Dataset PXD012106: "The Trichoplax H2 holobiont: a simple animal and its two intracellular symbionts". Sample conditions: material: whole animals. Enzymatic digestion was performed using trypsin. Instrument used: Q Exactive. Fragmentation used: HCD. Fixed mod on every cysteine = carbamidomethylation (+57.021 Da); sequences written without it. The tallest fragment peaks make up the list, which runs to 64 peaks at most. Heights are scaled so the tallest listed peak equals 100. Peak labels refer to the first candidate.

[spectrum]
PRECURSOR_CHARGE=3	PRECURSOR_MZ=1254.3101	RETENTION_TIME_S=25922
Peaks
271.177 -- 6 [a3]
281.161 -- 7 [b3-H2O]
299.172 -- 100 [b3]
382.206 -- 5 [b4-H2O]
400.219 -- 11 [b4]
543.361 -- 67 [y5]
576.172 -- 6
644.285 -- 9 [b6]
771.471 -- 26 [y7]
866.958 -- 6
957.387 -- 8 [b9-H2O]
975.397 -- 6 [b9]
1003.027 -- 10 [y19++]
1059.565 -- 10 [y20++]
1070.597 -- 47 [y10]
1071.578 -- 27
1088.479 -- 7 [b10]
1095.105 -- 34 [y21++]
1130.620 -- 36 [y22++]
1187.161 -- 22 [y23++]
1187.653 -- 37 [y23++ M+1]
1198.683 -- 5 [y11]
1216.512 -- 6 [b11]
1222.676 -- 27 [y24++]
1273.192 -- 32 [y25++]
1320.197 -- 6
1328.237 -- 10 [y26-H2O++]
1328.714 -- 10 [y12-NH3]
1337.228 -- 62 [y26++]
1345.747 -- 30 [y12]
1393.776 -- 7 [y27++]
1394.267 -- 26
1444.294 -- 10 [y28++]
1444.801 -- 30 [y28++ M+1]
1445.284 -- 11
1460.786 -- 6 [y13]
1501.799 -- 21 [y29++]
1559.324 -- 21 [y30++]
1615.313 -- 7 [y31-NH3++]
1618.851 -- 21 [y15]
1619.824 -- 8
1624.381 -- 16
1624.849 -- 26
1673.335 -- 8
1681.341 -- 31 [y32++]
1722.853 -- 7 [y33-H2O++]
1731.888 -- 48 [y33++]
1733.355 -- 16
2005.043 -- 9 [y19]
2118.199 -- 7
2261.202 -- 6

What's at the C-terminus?
It is arginine (R).

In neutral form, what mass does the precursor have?
Computed: 3759.908 Da. Method: (m/z − 1.00728) × 3.

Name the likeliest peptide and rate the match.
- NAITDEDDTIQTAIAALSSVLSADFKPSDLDVGIVR: very strong

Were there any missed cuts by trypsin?
No.

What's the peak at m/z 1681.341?
m/z 1681.341 represents y32++, namely the last 32 residues (DEDDTIQTAIAALSSVLSADFKPSDLDVGIVR), charge 2+.

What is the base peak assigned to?
The peak at m/z 299.172 is the ion b3, which here means the first 3 residues (NAI), charge 1+.